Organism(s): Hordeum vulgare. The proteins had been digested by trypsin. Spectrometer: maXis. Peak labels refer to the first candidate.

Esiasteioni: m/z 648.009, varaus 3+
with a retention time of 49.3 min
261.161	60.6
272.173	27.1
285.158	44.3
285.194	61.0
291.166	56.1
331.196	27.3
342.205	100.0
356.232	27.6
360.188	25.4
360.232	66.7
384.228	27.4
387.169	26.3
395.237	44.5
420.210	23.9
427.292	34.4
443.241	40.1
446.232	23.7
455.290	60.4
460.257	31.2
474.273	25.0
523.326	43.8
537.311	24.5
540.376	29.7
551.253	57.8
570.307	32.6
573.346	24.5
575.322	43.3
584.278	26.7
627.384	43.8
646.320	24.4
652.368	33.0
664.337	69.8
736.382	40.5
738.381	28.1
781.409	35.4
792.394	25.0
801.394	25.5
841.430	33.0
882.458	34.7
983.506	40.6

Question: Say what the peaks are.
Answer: y4 (523.326), y5 +E (652.368), y6 +E (781.409), y7 +T (882.458), y8 +T (983.506), y15++ (841.430), b2 +IF (261.161), b3 +V (360.232), b5 +GG (474.273), b6 +V (573.346), int(GGVA) (285.158), int(AWE) (387.169)

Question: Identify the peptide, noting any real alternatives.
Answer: IFVGGVAWETTEEKFTK - 99%

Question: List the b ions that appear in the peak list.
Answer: b2, b3, b5 and b6.

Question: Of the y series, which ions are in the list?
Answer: y4, y5, y6, y7, y8 and y15.

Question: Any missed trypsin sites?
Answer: 1 missed, following K14.

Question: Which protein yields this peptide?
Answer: RRM domain-containing protein (LOC123413593, A0A8I6YGZ0), residues 78 to 94.